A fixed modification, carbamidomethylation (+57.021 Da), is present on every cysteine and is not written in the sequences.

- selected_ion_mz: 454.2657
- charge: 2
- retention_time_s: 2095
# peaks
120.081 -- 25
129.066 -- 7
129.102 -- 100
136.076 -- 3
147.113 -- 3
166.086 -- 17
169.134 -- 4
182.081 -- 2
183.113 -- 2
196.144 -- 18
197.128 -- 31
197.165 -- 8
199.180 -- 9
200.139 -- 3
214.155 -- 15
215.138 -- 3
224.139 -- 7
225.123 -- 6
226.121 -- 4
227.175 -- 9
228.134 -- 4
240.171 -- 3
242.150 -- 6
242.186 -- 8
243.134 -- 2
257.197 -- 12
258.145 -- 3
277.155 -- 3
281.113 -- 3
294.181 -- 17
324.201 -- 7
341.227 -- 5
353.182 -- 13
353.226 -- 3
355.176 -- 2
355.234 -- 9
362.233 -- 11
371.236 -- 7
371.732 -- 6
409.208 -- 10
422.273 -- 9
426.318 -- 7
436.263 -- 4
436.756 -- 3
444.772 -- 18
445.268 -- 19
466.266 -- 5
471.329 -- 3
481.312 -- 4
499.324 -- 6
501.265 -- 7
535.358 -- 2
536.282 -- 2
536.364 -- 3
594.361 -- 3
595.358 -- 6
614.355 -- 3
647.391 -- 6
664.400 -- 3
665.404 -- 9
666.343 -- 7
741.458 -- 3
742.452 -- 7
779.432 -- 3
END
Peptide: KKEIDKF, 45% / KISGIKDF, 40% / anything else, 15%
Observed mass: 906.517 Da
Peak identities under the best match:
* 120.081 = F immonium
* 166.086 = y1
* 294.181 = y2
* 257.197 = b2
* 409.208 = y3
* 742.452 = b6
* 499.324 = b4
* 481.312 = b4-H2O
* 277.155 = y2-NH3
* 240.171 = b2-NH3
* 614.355 = b5
* 471.329 = a4
* 779.432 = y6

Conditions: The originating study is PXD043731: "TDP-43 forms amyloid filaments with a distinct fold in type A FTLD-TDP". Sample organism: Homo sapiens. Proteins were proteolysed with chymotrypsin. Recorded with HCD fragmentation (instrument: Orbitrap Eclipse).